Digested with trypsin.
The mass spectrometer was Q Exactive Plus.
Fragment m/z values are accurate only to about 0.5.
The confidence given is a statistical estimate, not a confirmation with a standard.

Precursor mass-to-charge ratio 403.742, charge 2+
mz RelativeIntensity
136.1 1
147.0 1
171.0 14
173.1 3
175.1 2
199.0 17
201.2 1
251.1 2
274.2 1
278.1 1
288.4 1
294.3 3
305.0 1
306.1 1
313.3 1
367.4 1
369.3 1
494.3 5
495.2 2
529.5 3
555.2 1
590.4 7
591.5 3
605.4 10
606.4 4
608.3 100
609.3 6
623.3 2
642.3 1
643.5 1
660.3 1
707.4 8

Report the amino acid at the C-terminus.
K, that is, lysine.

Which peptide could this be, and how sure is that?
1. VVNTVFK (firm)

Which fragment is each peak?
{"294.3": "y2", "494.3": "y4", "608.3": "y5", "707.4": "y6", "199.0": "b2", "590.4": "y5-18", "171.0": "a2", "591.5": "y5-18 M+1", "609.3": "y5 M+1"}

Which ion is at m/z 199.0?
m/z 199.0 is labelled b2, which refers to the first 2 residues (VV), charge 1+.

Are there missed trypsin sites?
No missed sites.

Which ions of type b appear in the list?
b2.

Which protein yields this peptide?
Teichoic acid poly(glycerol phosphate) polymerase (tagF, P13485), residues 738 to 744.